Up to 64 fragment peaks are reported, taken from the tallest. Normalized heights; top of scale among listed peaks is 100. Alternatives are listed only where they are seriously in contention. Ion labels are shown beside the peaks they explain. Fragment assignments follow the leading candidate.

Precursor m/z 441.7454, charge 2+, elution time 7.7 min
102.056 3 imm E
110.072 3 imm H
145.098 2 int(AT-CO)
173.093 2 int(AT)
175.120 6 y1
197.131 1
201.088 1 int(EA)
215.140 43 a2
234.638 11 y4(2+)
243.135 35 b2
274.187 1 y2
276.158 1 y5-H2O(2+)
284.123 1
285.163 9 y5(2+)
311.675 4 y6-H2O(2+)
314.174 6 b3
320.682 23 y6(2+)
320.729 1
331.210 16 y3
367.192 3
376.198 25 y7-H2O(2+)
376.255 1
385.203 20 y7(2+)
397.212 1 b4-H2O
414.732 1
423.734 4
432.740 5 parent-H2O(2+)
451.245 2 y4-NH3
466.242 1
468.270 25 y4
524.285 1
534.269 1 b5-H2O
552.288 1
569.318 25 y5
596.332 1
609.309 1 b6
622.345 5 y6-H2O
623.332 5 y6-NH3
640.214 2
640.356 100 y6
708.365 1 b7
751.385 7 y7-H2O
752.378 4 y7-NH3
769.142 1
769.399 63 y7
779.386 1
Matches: {"IEATHGVR": "secure"}
Mods: none; Error: +4.9 ppm; Matched intensity: 95%; Cleavages seen: 7 of 7; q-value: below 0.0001; Protein: Chemotaxis protein (C3Y92_12585, A0A4P6HLF4); Precursor neutral mass: 881.476 Da

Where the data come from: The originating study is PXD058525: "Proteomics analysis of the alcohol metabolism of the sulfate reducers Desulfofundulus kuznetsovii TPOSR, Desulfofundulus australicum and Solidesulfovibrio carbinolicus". Conditions of this sample: material: cells; genotype: wild type; treatment: electron donor: methanol; dose: 20 mM; medium: sulfate basal medium with cobalt and vitamin B12; time: mid-exponential phase. Digest: trypsin. Setup: Orbitrap Exploris 480, HCD.